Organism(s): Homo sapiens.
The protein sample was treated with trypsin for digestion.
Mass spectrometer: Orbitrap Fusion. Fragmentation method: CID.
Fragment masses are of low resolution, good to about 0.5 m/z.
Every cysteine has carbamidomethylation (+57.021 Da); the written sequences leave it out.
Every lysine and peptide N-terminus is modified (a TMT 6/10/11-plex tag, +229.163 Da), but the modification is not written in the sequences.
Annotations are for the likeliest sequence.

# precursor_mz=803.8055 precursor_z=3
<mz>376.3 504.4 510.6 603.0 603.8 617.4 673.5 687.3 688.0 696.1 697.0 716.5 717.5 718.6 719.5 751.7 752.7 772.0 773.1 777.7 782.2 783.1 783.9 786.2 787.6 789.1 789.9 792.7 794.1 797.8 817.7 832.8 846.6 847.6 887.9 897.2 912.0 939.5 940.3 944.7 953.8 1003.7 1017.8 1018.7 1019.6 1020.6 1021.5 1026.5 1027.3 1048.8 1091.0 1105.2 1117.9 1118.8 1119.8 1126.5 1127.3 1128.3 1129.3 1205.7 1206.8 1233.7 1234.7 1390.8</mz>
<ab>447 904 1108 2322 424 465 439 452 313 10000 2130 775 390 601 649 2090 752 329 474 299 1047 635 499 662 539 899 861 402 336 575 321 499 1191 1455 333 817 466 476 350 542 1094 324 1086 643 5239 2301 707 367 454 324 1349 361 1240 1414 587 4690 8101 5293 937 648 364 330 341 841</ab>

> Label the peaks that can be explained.
y1 +K	376.3
y2 +Q	504.4
y3 +I	617.4
y4 +T	718.6
y6 2+ +KE	603.0
y8 +GE	1390.8
y8 2+	696.1
y12 2+	912.0
b2 +KE	716.5
b3 +T	817.7
b5 +SD	1019.6
b5 2+	510.6
b7 +GE	1205.7
b8 2+ +K	782.2
b9 2+ +E	846.6
b10 2+ +T	897.2
b11 2+ +I	953.8
b12 2+ +Q	1017.8
y5 or y11 2+	847.6
b2 isotope	717.5
b5 isotope	1020.6
b7 isotope	1206.8

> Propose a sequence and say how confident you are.
1. KETSDGEKETIQK | 99%

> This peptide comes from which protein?
Liprin-beta-1 (PPFIBP1, Q86W92), residues 472 to 484.

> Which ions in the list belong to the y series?
y1, y2, y3, y4, y6, y8 and y12.

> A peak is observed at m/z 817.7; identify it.
What appears at m/z 817.7 is b3, namely the first 3 residues (KET), charge 1+.

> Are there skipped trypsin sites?
2, after K1 and K8.